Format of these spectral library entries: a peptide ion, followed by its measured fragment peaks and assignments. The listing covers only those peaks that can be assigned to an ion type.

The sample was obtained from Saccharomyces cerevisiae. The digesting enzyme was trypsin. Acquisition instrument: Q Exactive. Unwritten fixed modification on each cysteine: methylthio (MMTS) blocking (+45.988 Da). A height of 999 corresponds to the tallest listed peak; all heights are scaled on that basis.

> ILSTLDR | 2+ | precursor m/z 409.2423
- 86.097: 999 immonium L/I
- 591.309: 445 y5+
- 199.180: 327 a2+
- 175.119: 157 y1+
- 704.392: 103 y6+
- 227.175: 80 b2+
- 403.231: 24 y3+
- 273.118: 23 y2-NH3+
- 201.123: 23 internal-LS
- 686.381: 21 y6-H2O+
- 573.300: 16 y5-H2O+
- 386.204: 15 y3-NH3+
- 158.092: 15 y1-NH3+
- 290.146: 14 y2+
- 74.061: 14 immonium T
- 173.129: 13 internal-LS-CO
- 112.087: 11 immonium R-NH3
- 189.087: 11 internal-ST
- 574.288: 10 y5-NH3+
Posterior probability: 99%

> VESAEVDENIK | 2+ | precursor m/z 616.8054
- 201.123: 999 a2+
- 129.102: 966 y1-H2O+
- 1004.485: 806 y9+
- 229.117: 792 b2+
- 717.377: 390 y6+
- 86.097: 338 immonium L/I
- 147.112: 332 y1+
- 846.412: 306 y7+
- 102.055: 265 immonium E
- 130.086: 222 y1-NH3+
- 503.283: 191 y4+
- 917.447: 177 y8+
- 374.238: 141 y3+
- 159.076: 136 internal-SA
- 316.149: 136 b3+
- 260.196: 136 y2+
- 298.138: 131 b3-H2O+
- 131.081: 128 internal-SA-CO
- 200.139: 113 internal-NI-CO
- 288.117: 68 internal-ESA
- 1133.521: 63 y10+
- 270.108: 55 internal-ESA-H2O
- 244.092: 53 internal-EN
- 228.133: 53 internal-NI
- 485.267: 52 y4-H2O+
- 201.086: 44 internal-AE
- 357.213: 40 y3-NH3+
- 369.179: 40 b4-H2O+
Posterior probability: 99%